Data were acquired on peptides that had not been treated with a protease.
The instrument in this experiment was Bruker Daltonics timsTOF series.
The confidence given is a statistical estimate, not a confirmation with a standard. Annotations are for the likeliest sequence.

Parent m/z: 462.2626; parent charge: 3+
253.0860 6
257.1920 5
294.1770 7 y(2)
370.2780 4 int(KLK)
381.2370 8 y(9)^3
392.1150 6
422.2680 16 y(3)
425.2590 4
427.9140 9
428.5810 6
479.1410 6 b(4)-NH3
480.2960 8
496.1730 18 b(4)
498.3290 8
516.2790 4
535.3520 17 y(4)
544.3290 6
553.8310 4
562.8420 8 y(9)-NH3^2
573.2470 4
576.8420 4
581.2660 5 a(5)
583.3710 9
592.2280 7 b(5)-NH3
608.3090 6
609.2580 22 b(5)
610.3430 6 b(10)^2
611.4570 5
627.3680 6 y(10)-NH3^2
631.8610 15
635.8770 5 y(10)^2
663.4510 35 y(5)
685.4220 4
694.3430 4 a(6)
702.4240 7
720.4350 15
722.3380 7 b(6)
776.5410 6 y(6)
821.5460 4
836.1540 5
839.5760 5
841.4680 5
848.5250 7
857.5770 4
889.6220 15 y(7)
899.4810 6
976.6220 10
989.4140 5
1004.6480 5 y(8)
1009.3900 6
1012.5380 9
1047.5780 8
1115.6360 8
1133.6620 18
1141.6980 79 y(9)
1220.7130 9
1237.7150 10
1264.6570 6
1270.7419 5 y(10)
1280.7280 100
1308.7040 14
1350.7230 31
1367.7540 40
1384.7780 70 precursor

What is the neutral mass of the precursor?
It is 1383.766 Da, since (m/z − 1.00728) × 3 gives that value.

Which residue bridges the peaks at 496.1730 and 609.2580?
The difference is 113.0850, which corresponds to leucine or isoleucine (L/I), residue mass 113.0841.

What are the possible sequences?
- NEHDLLKLKKF (confidence 99%)